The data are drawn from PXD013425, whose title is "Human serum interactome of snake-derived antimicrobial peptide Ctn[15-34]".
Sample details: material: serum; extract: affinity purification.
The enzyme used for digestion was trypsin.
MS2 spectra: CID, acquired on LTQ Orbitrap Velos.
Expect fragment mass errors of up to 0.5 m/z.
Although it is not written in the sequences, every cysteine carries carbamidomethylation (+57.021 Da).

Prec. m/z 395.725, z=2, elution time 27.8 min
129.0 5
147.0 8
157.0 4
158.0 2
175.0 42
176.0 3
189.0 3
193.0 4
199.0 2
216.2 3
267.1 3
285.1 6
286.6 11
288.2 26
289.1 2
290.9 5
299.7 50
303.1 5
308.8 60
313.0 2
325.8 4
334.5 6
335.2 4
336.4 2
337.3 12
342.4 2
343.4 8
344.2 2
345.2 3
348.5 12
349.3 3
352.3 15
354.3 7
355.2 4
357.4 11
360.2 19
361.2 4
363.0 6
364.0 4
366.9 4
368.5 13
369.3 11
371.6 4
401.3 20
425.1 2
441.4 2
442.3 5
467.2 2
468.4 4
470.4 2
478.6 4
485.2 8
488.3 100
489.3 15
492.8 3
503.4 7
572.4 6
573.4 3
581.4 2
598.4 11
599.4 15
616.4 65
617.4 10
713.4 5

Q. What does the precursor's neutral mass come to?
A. The m/z less the proton mass (1.00728), all multiplied by 2, is 789.435 Da.

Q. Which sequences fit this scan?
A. {"SSQISLR": "highly likely"}

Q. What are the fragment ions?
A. 488.3 -> y(4); 616.4 -> y(5); 308.8 -> y(5)++; 299.7 -> y(5)-H2O++; 175.0 -> b(2) or y(1); 288.2 -> y(2); 599.4 -> y(5)-NH3 or b(6)-NH3; 489.3 -> y(4) isotope; 352.3 -> y(6)++; 598.4 -> y(5)-H2O or b(6)-H2O; 617.4 -> y(5) isotope; 485.2 -> b(5)-H2O; 147.0 -> a(2); 503.4 -> b(5); 285.1 -> b(3)-H2O; 303.1 -> b(3); 470.4 -> y(4)-H2O

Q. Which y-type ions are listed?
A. y2, y4, y5 and y6.